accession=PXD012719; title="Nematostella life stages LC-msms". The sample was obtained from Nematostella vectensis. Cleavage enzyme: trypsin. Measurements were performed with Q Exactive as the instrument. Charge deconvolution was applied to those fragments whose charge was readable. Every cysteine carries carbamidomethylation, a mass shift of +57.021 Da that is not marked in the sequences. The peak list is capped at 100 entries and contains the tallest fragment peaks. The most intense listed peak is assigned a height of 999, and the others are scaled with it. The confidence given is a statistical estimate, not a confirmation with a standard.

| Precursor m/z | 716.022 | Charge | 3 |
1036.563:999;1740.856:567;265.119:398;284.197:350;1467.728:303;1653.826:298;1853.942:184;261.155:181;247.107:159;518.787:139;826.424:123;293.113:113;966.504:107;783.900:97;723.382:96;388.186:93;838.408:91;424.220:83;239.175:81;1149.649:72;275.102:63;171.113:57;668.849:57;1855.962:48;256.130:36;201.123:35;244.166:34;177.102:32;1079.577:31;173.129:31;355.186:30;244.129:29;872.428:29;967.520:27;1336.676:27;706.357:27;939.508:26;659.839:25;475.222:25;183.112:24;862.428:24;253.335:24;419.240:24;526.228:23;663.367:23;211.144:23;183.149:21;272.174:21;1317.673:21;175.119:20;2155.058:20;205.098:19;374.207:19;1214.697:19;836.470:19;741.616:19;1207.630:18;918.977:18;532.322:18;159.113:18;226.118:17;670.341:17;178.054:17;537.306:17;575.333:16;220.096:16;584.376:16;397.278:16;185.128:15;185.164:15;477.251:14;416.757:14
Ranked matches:
1) EYLSSVMEQIKDWLYNK | firm
PTMs: none | Calculated monoisotopic mass: 2145.0452 Da | Share of listed intensity explained: 52% | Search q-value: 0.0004 | Organism: Nematostella vectensis | Measured neutral mass: 2145.044 Da | Order not fixed by the main ion series: E1-Y2, N16-K17
Assignments:
  261.16 y2
  424.22 y3
  537.31 y4
  723.38 y5
  838.41 y6
  966.50 y7
  1079.58 y8
  1207.63 y9
  1336.68 y10
  668.85 y10 2+
  1467.73 y11
  783.90 y12 2+
  1653.83 y13
  1740.86 y14
  1853.94 y15
  293.11 b2
  244.13 y2-NH3
  706.36 y5-NH3
  659.84 y10-H2O 2+
  862.43 y14-NH3 2+
  275.10 b2-H2O
  388.19 b3-H2O
  475.22 b4-H2O
  265.12 a2
  173.13 LS-CO internal
  183.11 LS-H2O internal
  201.12 LS internal